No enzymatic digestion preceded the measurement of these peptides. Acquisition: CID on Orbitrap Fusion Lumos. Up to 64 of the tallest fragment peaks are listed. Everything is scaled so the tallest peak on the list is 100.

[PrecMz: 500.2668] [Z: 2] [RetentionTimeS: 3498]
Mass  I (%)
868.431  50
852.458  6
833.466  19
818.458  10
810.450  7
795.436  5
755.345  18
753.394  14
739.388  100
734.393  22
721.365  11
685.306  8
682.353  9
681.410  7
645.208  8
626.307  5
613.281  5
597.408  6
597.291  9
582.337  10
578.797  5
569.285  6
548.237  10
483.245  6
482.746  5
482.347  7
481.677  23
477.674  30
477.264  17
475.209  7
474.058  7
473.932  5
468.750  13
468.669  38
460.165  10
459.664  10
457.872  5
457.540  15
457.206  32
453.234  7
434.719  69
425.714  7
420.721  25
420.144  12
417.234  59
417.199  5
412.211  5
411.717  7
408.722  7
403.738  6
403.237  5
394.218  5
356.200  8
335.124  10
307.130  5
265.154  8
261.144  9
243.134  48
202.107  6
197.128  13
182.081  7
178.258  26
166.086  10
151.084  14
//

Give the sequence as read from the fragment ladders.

The precursor at m/z 500.2668 with charge 2+ has a neutral mass of 998.519 Da.

y ladder (C-terminus first), start = water + proton (19.018):
y2 261.144: +242.126 = possibly E + L/I, or K + N
y 682.353: +421.209 = residues left unassigned
y 795.436: +113.083 = L/I
y 852.458: +57.022 = G
Spacing between the final y ion and MH+: 147.07 = F

b series (read from the N-terminus; start 1.007, a proton):
b 569.285: +568.278 = residues left unassigned
b 626.307: +57.022 = G
b 739.388: +113.081 = L/I
b 868.431: +129.043 = E
From: last b ion; to: whole peptide (MH+ - H2O); difference: 113.08 = L/I

Joining the ladders at b 569.285 and y 682.353: 251.10 = possibly H + N

From these steps alone: FGL<251.10>GLEL. Read L as L or I.

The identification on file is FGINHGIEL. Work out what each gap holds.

Gap 251.10 -> NH (251.102)
Calculated mass 998.519 Da; observed 998.519 Da.

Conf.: 99%
Peaks accounted for: 739.39: b7; 434.72: b8 2+; 868.43: b8; 243.13: y2-H2O; 682.35: y6; 261.14: y2; 425.71: b8-H2O 2+; 852.46: y8; 569.29: b5; 626.31: b6; 795.44: y7